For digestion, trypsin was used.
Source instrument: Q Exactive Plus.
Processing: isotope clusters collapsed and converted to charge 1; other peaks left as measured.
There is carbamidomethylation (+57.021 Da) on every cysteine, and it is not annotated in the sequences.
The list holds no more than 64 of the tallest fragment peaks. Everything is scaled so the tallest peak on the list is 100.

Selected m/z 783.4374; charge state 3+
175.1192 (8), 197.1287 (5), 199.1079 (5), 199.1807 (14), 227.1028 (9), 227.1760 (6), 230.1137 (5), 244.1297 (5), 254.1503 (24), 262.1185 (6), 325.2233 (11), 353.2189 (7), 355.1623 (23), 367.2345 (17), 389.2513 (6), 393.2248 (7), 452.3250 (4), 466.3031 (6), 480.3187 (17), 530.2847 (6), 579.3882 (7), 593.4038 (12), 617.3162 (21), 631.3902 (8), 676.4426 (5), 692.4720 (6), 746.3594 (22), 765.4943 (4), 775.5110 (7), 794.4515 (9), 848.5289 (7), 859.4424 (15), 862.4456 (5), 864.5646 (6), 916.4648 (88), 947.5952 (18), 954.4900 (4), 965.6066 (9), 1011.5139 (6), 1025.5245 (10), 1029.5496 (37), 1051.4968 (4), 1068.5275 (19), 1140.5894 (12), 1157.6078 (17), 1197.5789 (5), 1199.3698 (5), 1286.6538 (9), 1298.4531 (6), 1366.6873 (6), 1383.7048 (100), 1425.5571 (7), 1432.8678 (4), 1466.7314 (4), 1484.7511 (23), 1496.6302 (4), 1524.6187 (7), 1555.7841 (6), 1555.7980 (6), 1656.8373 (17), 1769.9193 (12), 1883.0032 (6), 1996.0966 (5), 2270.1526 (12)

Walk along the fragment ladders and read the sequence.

The precursor ion at m/z 783.4374 carries charge 3+, so its neutral mass is 2347.290 Da.

y ladder as read from the C-terminus, with water plus a proton (19.018) as the base:
y1 175.1192: +156.1014 = R
y3 393.2248: +218.1056 = a mass that would fit A + F
y4 530.2847: +137.0599 = H
y5 617.3162: +87.0315 = S
y6 746.3594: +129.0432 = E
y7 859.4424: +113.0830 = L/I
y8 916.4648: +57.0224 = G
y9 1029.5496: +113.0848 = L/I
y10 1157.6078: +128.0582 = Q
y11 1286.6538: +129.0460 = E
y12 1383.7048: +97.0510 = P
y13 1484.7511: +101.0463 = T
y14 1555.7841: +71.0330 = A
y15 1656.8373: +101.0532 = T
y16 1769.9193: +113.0820 = L/I
y17 1883.0032: +113.0839 = L/I
y18 1996.0966: +113.0934 = L/I
The gap from the last y ion to the whole peptide (MH+) is 352.20, which corresponds to a gap of unknown composition

From the N-terminus, the b series, with one proton (1.007) as its origin:
b2 197.1287: +196.1214 = a mass that would fit P + V
b3 254.1503: +57.0216 = G
b4 353.2189: +99.0686 = V
b5 466.3031: +113.0842 = L/I
b6 579.3882: +113.0851 = L/I
b7 692.4720: +113.0838 = L/I
b9 864.5646: +172.0926 = a mass that would fit A + T
b10 965.6066: +101.0420 = T

These steps get as far as [196.1214]GVLLLTATPEQLGLESH[218.1056]R, leaving the gaps open. Mass does not tell L from I, so L stands for either.

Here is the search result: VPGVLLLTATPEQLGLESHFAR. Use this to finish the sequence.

196.1214 Da is VP, whose residues add up to 196.121.
218.1056 Da is FA, whose residues add up to 218.106.
The whole peptide comes to 2347.290 Da, against 2347.290 measured.

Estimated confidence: confident, 99%
Assignments: 175.1192 y1, 197.1287 b2, 199.1079 int TP, 199.1807 int LL-28, 227.1028 int PE, 227.1760 int LL, 254.1503 b3, 325.2233 a4, 353.2189 b4, 355.1623 int PEQ, 367.2345 int PGVL, 393.2248 y3, 466.3031 b5, 480.3187 int PGVLL, 530.2847 y4, 579.3882 b6, 593.4038 int PGVLLL, 617.3162 y5, 692.4720 b7, 746.3594 y6, 775.5110 b8-18, 859.4424 y7, 864.5646 b9, 916.4648 y8, 947.5952 b10-18, 965.6066 b10, 1029.5496 y9, 1140.5894 y10-17, 1157.6078 y10, 1286.6538 y11, 1366.6873 y12-17, 1383.7048 y12, 1466.7314 y13-18, 1484.7511 y13, 1555.7841 y14, 1656.8373 y15, 1769.9193 y16, 1883.0032 y17, 1996.0966 y18